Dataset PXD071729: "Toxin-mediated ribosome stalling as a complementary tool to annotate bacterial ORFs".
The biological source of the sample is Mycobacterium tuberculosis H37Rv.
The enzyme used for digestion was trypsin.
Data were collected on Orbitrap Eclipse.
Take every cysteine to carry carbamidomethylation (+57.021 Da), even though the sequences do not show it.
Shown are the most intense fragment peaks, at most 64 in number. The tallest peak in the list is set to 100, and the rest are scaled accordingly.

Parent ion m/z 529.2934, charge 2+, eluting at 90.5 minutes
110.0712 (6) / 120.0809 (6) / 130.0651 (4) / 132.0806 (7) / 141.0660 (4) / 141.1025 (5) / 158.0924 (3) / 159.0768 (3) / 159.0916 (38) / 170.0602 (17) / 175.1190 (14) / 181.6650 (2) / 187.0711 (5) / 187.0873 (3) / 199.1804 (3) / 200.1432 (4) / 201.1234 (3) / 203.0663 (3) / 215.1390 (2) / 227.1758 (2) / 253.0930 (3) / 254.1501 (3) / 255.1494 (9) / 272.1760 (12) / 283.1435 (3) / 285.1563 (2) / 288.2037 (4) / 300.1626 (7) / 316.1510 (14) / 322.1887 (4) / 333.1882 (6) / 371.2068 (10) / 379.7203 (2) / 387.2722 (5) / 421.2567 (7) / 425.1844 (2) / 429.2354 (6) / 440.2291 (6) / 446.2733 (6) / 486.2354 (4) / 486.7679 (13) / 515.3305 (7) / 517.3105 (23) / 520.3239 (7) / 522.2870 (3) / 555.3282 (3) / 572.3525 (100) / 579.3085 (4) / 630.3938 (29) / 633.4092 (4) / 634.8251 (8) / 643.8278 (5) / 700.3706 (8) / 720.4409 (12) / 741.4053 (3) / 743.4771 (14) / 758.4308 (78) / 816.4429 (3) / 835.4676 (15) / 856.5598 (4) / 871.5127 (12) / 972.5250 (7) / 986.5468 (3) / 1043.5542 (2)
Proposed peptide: ADLWGQVLR
Conf.: 0.99
Mods: none | Chemical formula: C48H76N14O13 | Calculated mass: 1056.5716 Da | Explained intensity: 48% | Cleavages seen: 8 of 8 | Protein: UPF0301 protein Rv0038 (Rv0038, P9WFK5) | Protein positions: 175-183 | Organism: Mycobacterium tuberculosis
Assignments: y5 at 572.35, y6 at 758.43, imm(W) at 159.09, y1 at 175.12, y7 at 871.51, y6-NH3^2 at 371.21, y4 at 515.33, y3 at 387.27, b2 at 187.07, y2 at 288.20, b4 at 486.24, a2 at 159.08, y6-NH3 at 741.41, y5-NH3 at 555.33, y1-NH3 at 158.09, y8 at 986.55, y6^2 at 379.72, internal-GQV at 285.16
Likely interfering peptide: SDLLIALGTR (2+), giving b2 at 203.07, b3 at 316.15, y3 at 333.19, b4 at 429.24, y4 at 446.27, y5 at 517.31, y6 at 630.39, y7 at 743.48, y8 at 856.56